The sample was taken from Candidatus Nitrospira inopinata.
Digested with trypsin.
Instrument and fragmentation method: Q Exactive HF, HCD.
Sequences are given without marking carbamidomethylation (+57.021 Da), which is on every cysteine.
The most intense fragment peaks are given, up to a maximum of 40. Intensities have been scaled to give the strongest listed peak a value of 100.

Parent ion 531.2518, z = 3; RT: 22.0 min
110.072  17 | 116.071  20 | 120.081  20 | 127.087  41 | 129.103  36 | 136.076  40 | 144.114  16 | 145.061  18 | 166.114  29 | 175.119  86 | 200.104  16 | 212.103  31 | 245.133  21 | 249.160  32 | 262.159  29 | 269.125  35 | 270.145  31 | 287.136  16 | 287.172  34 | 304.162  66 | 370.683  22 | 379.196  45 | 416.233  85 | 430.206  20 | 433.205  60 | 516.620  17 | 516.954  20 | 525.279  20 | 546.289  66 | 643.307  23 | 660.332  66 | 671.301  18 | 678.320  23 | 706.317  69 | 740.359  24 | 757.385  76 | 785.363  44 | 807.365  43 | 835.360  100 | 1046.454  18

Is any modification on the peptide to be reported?
Nope.

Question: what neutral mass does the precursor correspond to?
Using (m/z − 1.00728) × 3, the mass is 1590.734 Da.

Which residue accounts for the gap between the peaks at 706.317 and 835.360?
The gap is 129.043, which matches glutamate (E), residue mass 129.043.

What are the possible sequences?
SGERFEEPNLEER [near certain]

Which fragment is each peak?
b7 = 835.360 | y1 = 175.119 | y6 = 757.385 | b6 = 706.317 | y2 = 304.162 | y5 = 660.332 | y4 = 546.289 | y3 = 433.205 | y6++ = 379.196 | a7 = 807.365 | internal PN = 212.103 | y6-NH3 = 740.359 | y5-NH3 = 643.307 | a6 = 678.320 | y6-NH3++ = 370.683 | F immonium = 120.081 | b4 = 430.206 | b9 = 1046.454 | b2 = 145.061 | y2-NH3 = 287.136

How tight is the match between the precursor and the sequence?
From the calculated m/z, 531.2497, an error of +3.9 ppm follows.

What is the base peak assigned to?
m/z 835.360: b7, the first 7 residues (SGERFEE), charge 1+.

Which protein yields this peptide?
Elongation factor P (efp, A0A0S4KTS0), residues 56 to 68.